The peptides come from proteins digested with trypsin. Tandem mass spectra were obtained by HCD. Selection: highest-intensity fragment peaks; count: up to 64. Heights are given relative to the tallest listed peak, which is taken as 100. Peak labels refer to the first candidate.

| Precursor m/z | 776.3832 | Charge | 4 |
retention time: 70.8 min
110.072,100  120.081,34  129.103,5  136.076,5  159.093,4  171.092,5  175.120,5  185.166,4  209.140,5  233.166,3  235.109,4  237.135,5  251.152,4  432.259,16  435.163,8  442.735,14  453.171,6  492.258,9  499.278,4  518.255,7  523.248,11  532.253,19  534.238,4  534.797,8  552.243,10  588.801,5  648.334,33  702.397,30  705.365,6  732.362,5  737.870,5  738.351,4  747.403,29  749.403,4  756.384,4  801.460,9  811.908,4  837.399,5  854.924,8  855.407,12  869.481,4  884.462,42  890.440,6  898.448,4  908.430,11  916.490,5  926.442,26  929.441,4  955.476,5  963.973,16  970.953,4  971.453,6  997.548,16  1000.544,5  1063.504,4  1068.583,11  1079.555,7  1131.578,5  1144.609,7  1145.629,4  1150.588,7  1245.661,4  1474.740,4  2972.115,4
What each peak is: 110.072 [immonium H] | 884.462 [y8] | 120.081 [immonium F] | 648.334 [y6] | 747.403 [y7] | 926.442 [b9] | 532.253 [b10 2+] | 997.548 [y9] | 432.259 [y4] | 963.973 [y17 2+] | 442.735 [y8 2+] | 855.407 [b8] | 908.430 [b9-H2O] | 523.248 [b10-H2O 2+] | 552.243 [b5] | 435.163 [b4-H2O] | 854.924 [y15 2+] | 1144.609 [y10] | 453.171 [b4] | 890.440 [y16 2+] | 971.453 [b18-NH3 2+] | 175.120 [y1] | 588.801 [b11 2+] | 737.870 [y13 2+] | 837.399 [b8-H2O] | 732.362 [b14-H2O 2+] | 209.140 [HV-CO internal] | 237.135 [HV internal] | 499.278 [y9 2+] | 1063.504 [b10] | 534.238 [b5-H2O] | 929.441 [b17 2+] | 251.152 [HI internal] | 1245.661 [y11] | 1474.740 [y13] | 970.953 [b18-H2O 2+] | 898.448 [a9] | 235.109 [SF internal]
Ranked matches: {"EGEHVFGVAHIFASFNDTFIHVTDLSGR": 0.99}
PTMs: none
Formula: C141H204N38O42
Monoisotopic mass: 3101.4995 Da
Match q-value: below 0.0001
Precursor neutral mass: 3101.504 Da
Order not shown by the fragments: E1-H4, F6-V8, S14-F15, N16-D17, T23-D24, L25-G27